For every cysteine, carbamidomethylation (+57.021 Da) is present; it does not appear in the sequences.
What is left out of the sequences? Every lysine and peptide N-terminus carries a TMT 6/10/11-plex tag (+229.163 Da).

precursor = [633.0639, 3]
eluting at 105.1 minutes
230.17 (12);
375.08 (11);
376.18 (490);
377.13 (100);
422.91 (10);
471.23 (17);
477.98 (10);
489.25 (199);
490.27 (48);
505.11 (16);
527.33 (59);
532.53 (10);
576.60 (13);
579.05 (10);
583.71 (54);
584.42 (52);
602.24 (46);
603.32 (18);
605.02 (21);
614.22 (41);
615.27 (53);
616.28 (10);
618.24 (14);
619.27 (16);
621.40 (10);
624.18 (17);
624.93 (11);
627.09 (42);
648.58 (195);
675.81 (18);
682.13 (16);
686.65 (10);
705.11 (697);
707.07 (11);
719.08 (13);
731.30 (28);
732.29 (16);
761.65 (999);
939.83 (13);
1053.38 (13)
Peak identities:
376.18 y1 +K
489.25 y2 +L
602.24 y3 +L
731.30 y4 +E
614.22 b4
527.33 b9^2+
583.71 b10^2+ +L
648.58 b11^2+ +E
705.11 b12^2+ +L
761.65 b13^2+ +L
627.09 precursor-H2O^3+
377.13 y1 isotope
490.27 y2 isotope
603.32 y3 isotope
732.29 y4 isotope
Possible sequences:
- GDLVPSGVVLELLK: highly likely, 90%
Elemental formula: C82[13C]8H155N17[15N]2O24
Calculated monoisotopic mass: 1896.1701 Da
Precursor error: -0.1 ppm
Bonds covered: 6 of 13
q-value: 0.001
Source protein: Adenylate kinase isoenzyme 5 (Ak5, Q920P5)
Location: 432-445
Protein's organism: Mus musculus
Precursor neutral mass: 1896.170 Da

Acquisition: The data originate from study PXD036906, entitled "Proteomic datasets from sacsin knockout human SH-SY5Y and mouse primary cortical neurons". The sample was prepared from Mus musculus. Digestion protease: trypsin. Fragmentation was done with CID. The fragment scans are low resolution (about ±0.5 m/z).